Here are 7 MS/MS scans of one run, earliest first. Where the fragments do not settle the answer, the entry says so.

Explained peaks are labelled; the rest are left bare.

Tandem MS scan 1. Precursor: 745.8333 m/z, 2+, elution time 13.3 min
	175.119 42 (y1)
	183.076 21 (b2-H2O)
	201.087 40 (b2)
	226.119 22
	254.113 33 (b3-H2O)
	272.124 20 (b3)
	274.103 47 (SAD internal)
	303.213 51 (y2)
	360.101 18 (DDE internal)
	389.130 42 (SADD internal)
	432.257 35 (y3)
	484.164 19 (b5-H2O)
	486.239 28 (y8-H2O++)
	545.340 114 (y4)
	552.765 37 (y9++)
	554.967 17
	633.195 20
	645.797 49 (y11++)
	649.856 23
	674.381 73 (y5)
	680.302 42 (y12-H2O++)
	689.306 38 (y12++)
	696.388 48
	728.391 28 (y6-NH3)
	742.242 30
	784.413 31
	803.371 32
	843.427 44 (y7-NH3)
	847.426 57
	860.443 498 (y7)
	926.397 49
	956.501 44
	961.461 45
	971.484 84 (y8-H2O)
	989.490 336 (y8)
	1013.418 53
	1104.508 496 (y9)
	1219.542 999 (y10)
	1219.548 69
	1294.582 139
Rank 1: [+42.0106]-ASADDEDAELEKR
Chance of being right: 0.85
Not ruled out: -
Mods: acetylation on the N-terminus
Matched intensity: 83%
Organism: Chlamydomonas reinhardtii
Residues whose order the peaks leave open: D7-A8

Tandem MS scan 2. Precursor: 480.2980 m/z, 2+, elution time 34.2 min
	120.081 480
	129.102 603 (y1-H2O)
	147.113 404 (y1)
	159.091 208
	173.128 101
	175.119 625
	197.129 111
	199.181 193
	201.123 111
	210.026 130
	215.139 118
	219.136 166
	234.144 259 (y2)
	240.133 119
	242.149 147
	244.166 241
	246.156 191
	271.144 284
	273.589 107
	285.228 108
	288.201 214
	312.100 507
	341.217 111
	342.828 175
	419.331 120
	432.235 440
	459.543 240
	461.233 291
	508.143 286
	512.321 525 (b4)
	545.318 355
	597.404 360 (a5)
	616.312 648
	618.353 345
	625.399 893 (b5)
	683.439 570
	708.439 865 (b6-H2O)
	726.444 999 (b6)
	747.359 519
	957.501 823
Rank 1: [+27.9949]-IRITLTSK
Chance of being right: 0.75
Not ruled out: -

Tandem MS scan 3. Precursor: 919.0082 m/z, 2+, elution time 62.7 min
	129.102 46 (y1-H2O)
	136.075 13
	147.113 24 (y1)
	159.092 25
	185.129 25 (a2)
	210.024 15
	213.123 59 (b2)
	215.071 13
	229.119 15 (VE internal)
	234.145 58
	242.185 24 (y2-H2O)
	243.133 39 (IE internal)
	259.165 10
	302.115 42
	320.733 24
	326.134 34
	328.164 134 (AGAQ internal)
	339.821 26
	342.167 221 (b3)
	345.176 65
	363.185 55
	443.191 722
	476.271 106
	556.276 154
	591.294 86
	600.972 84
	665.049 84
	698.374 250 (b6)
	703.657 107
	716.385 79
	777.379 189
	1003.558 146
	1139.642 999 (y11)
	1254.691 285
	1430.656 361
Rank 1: [+27.9949]-AIELKDPVENAGAQLIK
Chance of being right: 0.35
Not ruled out: -

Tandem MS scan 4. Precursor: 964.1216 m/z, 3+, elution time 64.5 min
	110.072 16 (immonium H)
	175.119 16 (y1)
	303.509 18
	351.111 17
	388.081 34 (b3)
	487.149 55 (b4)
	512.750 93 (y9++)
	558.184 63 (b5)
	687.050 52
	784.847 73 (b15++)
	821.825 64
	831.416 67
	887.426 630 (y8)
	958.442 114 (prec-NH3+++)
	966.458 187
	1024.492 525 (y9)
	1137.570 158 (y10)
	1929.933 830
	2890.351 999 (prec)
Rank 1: C[+39.9949]DEVAAALREDGINANALHGGLNQNER
Chance of being right: 0.40
Not ruled out: -

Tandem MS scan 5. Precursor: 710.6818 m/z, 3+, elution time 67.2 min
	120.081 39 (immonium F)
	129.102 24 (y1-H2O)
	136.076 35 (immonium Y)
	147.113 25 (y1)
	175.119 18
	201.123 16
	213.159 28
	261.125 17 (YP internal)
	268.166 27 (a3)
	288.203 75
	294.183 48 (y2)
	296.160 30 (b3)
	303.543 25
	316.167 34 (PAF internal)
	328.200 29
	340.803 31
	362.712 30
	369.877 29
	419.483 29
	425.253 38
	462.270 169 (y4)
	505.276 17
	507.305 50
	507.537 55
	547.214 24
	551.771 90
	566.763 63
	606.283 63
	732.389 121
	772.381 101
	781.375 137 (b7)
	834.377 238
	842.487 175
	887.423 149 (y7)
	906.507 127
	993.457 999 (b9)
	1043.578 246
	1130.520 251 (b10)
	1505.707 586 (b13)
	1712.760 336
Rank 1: [+27.9949]-GPLAEREPDHIFDYPAFK
Chance of being right: 0.90
Not ruled out: -
Mods: formylation on the N-terminus
Matched intensity: 56%
Organism: Chlamydomonas reinhardtii
Residues whose order the peaks leave open: G1-L3, A4-E7, P8-D9, F12-D13, P15-A16

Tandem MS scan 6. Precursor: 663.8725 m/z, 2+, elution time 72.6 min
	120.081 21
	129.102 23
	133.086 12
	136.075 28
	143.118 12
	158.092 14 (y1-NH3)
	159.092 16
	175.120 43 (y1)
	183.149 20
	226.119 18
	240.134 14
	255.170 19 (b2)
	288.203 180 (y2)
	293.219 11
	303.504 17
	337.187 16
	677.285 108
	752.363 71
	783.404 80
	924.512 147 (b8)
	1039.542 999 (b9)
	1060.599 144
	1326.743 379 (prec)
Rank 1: [+27.9949]-LIVALRDDDLR
Chance of being right: 0.35
Not ruled out: -

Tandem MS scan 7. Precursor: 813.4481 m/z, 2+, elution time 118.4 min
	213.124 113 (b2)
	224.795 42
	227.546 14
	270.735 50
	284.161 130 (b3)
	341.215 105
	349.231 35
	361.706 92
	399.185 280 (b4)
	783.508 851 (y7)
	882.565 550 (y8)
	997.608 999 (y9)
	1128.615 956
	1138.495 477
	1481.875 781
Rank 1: [+27.9949]-LAADVMDVPTLIIAR
Chance of being right: 0.40
Not ruled out: -

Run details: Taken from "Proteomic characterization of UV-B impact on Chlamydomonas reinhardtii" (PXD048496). The origin of the sample is Chlamydomonas reinhardtii. Conditions of this sample: material: cells, membrane-enriched pellet; treatment: UV-B; time: 16 h; medium: High Salt Medium. The proteins were cleaved with trypsin. Mass spectrometer: Q Exactive HF.